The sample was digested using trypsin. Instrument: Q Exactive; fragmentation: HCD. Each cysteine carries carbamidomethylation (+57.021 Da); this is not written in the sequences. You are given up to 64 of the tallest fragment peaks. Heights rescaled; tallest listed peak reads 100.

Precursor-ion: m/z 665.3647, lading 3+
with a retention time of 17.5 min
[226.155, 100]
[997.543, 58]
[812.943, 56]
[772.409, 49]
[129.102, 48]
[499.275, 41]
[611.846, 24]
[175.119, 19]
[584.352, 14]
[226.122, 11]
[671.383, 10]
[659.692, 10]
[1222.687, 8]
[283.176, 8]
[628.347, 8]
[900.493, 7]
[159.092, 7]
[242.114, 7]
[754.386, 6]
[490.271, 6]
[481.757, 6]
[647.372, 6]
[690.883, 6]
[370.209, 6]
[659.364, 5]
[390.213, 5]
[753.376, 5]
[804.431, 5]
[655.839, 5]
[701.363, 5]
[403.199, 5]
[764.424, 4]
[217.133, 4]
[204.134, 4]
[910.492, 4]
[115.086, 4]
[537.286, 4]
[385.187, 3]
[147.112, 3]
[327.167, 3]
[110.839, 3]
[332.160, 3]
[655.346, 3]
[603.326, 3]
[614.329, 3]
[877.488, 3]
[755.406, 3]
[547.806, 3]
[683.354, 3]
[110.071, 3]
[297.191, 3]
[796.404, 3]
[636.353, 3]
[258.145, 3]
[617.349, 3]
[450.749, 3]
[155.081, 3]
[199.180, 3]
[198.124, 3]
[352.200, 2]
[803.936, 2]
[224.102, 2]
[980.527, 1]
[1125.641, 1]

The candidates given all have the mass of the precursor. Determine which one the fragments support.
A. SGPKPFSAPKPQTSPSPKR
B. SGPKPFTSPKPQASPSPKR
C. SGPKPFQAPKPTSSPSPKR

A fits best.

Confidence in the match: 99%
Peak labels: y(1)+ = 175.119; y(5)+ = 584.352; y(6)+ = 671.383; y(8)+ = 900.493; y(8)++ = 450.749; y(10)+ = 1125.641; y(11)+ = 1222.687; y(11)++ = 611.846; y(12)++ = 647.372; y(13)++ = 690.883; y(14)++ = 764.424; y(15)++ = 812.943; y(17)+++ = 617.349; y(18)+++ = 636.353; b(3)+ = 242.114; b(4)+ = 370.209; b(6)+ = 614.329; b(7)+ = 701.363; b(8)+ = 772.409; b(10)+ = 997.543; b(10)++ = 499.275; b(11)++ = 547.806; b(15)++ = 754.386; b(18)++ = 910.492; y(7)-NH3+ = 755.406; y(15)-H2O++ = 803.936; y(15)-NH3++ = 804.431; b(3)-H2O+ = 224.102; b(4)-H2O+ = 352.200; b(7)-H2O+ = 683.354; b(10)-NH3+ = 980.527; b(10)-H2O++ = 490.271; b(12)-NH3++ = 603.326; precursor-H2O+++ = 659.364; precursor-NH3+++ = 659.692; internal-GP = 155.081; internal-PK = 226.155; internal-GPK = 283.176; internal-APK = 297.191; internal-PQT = 327.167; internal-PFS = 332.160; internal-PFSA = 403.199; internal-PKPFSA = 628.347